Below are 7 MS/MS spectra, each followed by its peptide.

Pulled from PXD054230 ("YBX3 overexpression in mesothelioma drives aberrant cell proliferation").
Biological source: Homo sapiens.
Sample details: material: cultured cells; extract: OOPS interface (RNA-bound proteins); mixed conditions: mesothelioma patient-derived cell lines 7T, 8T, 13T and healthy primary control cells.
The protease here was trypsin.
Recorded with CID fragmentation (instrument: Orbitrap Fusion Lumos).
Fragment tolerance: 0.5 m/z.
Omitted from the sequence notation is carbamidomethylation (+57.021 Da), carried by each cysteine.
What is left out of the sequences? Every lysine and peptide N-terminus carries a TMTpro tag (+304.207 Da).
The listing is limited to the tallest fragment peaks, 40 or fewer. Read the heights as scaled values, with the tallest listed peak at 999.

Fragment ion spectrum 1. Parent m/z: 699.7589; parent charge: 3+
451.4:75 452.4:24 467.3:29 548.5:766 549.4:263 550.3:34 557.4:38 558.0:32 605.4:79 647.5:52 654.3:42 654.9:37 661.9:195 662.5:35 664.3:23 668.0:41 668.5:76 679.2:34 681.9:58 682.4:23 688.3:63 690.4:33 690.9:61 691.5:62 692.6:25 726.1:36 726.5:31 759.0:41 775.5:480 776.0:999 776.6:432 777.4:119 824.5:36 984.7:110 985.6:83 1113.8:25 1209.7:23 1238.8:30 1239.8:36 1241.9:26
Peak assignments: 451.4 y1 +K, 548.5 y2 +P, 1113.8 y8, 557.4 y8++, 984.7 b6, 1209.7 b9 +PAG, 661.9 b10++ +L, 726.1 b11++ +Q, 775.5 y4 or b12++, 452.4 y1 M+1, 549.4 y2 M+1, 985.6 b6 M+1
Likeliest peptide: NQQPVLPAGLQVPK
Confidence in the match: firm, 99%
Alternative assignments: none
Mods: only the fixed ones
Precursor error: -2.6 ppm
Protein match: Exosome complex component 10 (EXOSC10, Q01780)
Species: Homo sapiens

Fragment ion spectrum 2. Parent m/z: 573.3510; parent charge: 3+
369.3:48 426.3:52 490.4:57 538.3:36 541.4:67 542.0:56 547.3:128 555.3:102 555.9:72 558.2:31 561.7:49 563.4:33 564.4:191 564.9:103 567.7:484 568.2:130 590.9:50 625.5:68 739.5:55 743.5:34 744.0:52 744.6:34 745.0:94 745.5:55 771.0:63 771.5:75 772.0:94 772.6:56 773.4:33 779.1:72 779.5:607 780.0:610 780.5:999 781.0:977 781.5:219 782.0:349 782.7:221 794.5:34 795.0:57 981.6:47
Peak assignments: 538.3 y2 +SK, 739.5 y4 +NS, 981.6 y6 +NQ, 369.3 b1++ +K, 490.4 b3++ +NQ, 547.3 b4++ +N, 590.9 b5++ +S, 567.7 p-H2O+++
Likeliest peptide: KNQNSSK
Confidence in the match: good, 90%
Alternative assignments: none
Mods: only the fixed ones
Precursor error: +0.4 ppm
Protein match: Protein DEK (DEK, P35659)
Species: Homo sapiens

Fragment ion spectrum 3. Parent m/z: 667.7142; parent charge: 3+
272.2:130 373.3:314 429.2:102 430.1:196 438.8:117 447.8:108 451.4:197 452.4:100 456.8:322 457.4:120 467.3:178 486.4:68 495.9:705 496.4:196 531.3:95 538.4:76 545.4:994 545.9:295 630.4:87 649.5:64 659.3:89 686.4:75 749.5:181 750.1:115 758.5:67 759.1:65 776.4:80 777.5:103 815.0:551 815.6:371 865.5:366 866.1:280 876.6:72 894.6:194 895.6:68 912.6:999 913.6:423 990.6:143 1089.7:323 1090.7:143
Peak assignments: 272.2 y2 +PR, 373.3 y3 +T, 486.4 y4 +L, 815.6 y7 +ESL, 912.6 y8 +P, 456.8 y8++, 531.3 b2 +EP, 630.4 b3 +V, 777.5 b4 +F, 876.6 b5 +V, 467.3 b6++ +G, 990.6 b7 +G, 495.9 b7++, 1089.7 b8 +V, 545.4 b8++, 758.5 b12++, 815.0 b13++ +L, 865.5 b14++ +T, 894.6 y8-H2O, 447.8 y8-H2O++, 649.5 b10-H2O++, 749.5 b12-H2O++ or a4, 913.6 y8 M+1, 1090.7 b8 M+1
Likeliest peptide: EPVFVGGVPESLLTPR
Confidence in the match: firm, 99%
Alternative assignments: none
Mods: only the fixed ones
Precursor error: -3.0 ppm
Protein match: Laminin subunit alpha-4 (LAMA4, Q16363)
Species: Homo sapiens

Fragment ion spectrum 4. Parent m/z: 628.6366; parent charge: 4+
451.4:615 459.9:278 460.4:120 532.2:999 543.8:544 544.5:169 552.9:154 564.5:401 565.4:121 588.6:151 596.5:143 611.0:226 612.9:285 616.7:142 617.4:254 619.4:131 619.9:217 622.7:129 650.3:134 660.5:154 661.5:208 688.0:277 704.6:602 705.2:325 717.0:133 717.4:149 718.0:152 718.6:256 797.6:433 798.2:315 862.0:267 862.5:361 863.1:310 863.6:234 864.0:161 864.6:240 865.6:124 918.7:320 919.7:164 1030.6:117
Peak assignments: 451.4 y1 +K, 564.5 y2 +I, 704.6 y8++, 532.2 y10+++ +SV, 718.6 b4, 552.9 b8++, 543.8 b8-H2O++, 459.9 y6++ or b6++, 797.6 y10++ or b10++, 918.7 y6 or b6, 565.4 y2 M+1
Likeliest peptide: STQPISSVGKPASVIK
Confidence in the match: good, 90%
Alternative assignments: none
Mods: only the fixed ones
Precursor error: -3.2 ppm
Protein match: E3 ubiquitin-protein ligase RBBP6 (RBBP6, Q7Z6E9)
Species: Homo sapiens

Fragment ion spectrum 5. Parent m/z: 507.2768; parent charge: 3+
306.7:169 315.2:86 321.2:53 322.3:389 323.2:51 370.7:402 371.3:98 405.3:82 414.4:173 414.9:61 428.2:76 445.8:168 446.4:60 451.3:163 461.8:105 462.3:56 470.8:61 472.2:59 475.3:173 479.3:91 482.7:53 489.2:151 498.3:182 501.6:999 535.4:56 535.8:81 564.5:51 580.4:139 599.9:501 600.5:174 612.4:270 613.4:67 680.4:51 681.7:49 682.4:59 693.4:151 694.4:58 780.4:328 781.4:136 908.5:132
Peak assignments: 322.3 y2 +FR, 451.3 y3 +E, 580.4 y4 +E, 693.4 y5 +I, 780.4 y6 +S, 908.5 y7 +Q, 475.3 b2 +GL, 612.4 b3 +H, 306.7 b3++, 370.7 b4++ +Q, 414.4 b5++ +S, 470.8 b6++ +I, 535.8 b7++ +E, 599.9 b8++ +E, 445.8 y7-H2O++, 405.3 b5-H2O++, 461.8 b6-H2O++, 501.6 p-H2O+++, 613.4 b3 M+1, 694.4 y5 M+1, 781.4 y6 M+1
Likeliest peptide: GLHQSIEEFR
Confidence in the match: firm, 99%
Alternative assignments: none
Mods: only the fixed ones
Precursor error: -1.9 ppm
Protein match: Plectin (PLEC, Q15149)
Species: Homo sapiens

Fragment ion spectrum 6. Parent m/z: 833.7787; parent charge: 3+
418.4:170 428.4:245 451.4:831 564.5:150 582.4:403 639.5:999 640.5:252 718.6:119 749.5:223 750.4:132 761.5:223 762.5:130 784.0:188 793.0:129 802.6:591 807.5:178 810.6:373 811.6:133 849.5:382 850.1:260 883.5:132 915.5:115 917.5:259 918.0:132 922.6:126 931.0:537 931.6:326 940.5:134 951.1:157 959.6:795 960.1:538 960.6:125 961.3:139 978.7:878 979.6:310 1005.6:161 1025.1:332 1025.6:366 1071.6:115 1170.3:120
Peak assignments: 451.4 y1 +K, 582.4 y2 +M, 639.5 y3 +G, 802.6 y4 +Y, 915.5 y5 +L, 761.5 y11++, 418.4 b1 +I, 810.6 b5, 978.7 b7 +PA, 793.0 b13++, 849.5 b14++ +L, 931.0 b15++ +Y, 959.6 b16++ +G, 1025.1 b17++ +M, 564.5 y2-H2O, 718.6 b12-H2O++, 784.0 b13-H2O++, 811.6 b5 M+1, 979.6 b7 M+1
Likeliest peptide: ISFGTPAPGFSSMLYGMK
Confidence in the match: good, 90%
Alternative assignments: none
Mods: only the fixed ones
Precursor error: -2.2 ppm
Protein match: Helicase MOV-10 (MOV10, Q9HCE1)
Species: Homo sapiens

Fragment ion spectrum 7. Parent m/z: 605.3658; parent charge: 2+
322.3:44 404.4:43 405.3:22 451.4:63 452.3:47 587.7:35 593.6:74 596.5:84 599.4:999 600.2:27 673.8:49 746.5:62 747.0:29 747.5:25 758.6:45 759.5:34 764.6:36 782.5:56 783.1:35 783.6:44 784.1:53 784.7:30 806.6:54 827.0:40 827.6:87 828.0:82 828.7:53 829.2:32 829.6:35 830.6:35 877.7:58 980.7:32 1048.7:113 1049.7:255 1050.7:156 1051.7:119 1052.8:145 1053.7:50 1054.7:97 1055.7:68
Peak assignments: 758.6 y7, 764.6 b4, 877.7 b5 +I, 746.5 b4-H2O, 596.5 p-H2O++
Likeliest peptide: FVNVISAR
Confidence in the match: good, 90%
Alternative assignments: none
Mods: only the fixed ones
Precursor error: -2.6 ppm
Protein match: N-acetylglucosamine-1-phosphodiester alpha-N-acetylglucosaminidase (NAGPA, Q9UK23)
Species: Homo sapiens